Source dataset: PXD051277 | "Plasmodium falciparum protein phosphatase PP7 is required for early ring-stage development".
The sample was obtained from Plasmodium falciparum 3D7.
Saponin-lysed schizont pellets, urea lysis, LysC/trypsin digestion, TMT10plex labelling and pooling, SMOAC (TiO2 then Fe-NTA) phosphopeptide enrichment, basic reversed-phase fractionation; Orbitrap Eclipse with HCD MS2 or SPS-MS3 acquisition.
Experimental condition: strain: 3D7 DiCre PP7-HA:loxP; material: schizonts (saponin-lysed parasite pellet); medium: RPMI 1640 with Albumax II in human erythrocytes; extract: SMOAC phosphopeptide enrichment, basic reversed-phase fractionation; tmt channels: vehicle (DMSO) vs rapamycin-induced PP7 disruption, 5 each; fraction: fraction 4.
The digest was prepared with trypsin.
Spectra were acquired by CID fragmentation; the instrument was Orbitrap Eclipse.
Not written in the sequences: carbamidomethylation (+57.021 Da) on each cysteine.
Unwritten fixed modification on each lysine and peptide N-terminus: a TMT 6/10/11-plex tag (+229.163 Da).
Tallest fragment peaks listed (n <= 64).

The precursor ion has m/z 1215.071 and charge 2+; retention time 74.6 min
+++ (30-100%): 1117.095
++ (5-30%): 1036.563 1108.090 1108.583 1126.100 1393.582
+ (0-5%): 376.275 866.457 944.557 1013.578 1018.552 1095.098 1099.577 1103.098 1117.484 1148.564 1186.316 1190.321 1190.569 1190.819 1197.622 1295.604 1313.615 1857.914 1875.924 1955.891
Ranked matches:
1) NEKNS(+79.97)S(+79.97)DGIFNNDK: fairly confident, 90%
Modified residues: phosphorylation on S5 and phosphorylation on S6 | Monoisotopic mass: 2428.1281 Da | Share of listed intensity explained: 16% | Species: Plasmodium falciparum | Residues the ladder does not order: N1-N4, S5-D7, G8-I9, F10-D13
Ion assignments: y_1 = 376.28 | y_5 = 866.46 | y_7 = 1036.56 | b_4 = 944.56 | b_7 = 1393.58 | y_7-H2O = 1018.55 | b_5-H3PO4 = 1013.58 | b_7-H3PO4 = 1295.60 | b_13-H3PO4 = 1955.89